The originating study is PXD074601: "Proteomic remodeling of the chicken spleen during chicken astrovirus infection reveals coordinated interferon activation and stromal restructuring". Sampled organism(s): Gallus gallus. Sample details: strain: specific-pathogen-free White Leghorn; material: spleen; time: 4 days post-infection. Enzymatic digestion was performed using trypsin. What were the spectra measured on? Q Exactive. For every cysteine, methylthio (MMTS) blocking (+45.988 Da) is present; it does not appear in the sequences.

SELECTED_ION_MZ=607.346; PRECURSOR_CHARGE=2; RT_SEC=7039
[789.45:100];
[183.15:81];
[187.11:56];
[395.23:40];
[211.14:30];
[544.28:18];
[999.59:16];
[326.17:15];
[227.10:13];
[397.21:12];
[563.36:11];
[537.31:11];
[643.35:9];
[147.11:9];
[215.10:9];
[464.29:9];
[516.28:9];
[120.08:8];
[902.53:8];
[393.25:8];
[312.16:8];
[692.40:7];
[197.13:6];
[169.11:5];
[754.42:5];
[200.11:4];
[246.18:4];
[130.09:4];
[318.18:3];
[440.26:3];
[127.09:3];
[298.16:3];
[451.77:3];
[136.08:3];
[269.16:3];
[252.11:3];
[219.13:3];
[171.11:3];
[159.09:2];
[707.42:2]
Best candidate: DVPLPEVAFVK - 99%
Elemental formula: C58H92N12O16
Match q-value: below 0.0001
Measured neutral mass: 1212.677 Da
Order not shown by the fragments: D1-V2
Explained peaks:
F immonium: 120.08
y1-NH3+: 130.09
y1+: 147.11
int(VA): 171.11
int(PL-CO): 183.15
a2+: 187.11
int(VP): 197.13
int(PL): 211.14
b2+: 215.10
int(PE): 227.10
y2+: 246.18
b3+: 312.16
int(VAF): 318.18
int(PEV): 326.17
y3+: 393.25
y7++: 395.23
int(PEVA): 397.21
y8++: 451.77
y4+: 464.29
int(PEVAF): 544.28
y5+: 563.36
int(PEVAFV): 643.35
y6+: 692.40
y7+: 789.45
y8+: 902.53
y9+: 999.59